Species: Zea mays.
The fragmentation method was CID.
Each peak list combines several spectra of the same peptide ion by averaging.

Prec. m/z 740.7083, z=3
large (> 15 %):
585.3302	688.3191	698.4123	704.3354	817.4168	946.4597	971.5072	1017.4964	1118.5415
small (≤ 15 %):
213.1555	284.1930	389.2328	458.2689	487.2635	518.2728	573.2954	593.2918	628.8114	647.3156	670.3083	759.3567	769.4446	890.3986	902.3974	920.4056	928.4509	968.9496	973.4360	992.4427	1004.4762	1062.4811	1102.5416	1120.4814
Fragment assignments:
b(2) 213.1555
b(3) 284.1930
y(3) 389.2328
y(4) 518.2728
int PGFIAS 573.2954
b(6) 585.3302
y(5) 647.3156
b(7) 698.4123
y(6) 704.3354
b(8) 769.4446
y(7) 817.4168
y(8)-H2O 928.4509
y(8) 946.4597
y(18)²⁺ 968.9496
b(10) 971.5072
y(19)²⁺ 1004.4762
y(9) 1017.4964
b(11) 1102.5416
y(10) 1118.5415
Peptide call: VIAPGFIASDMTAELGEELEK
Confidence: 99%
Modified residues: none
Chemical formula: C98H158N22O34S
Calculated monoisotopic mass: 2219.1032 Da
Backbone bonds with an ion: 14 of 20
Stretches of unproven order: V1-I2, P4-F6, S9-D10, L19-K21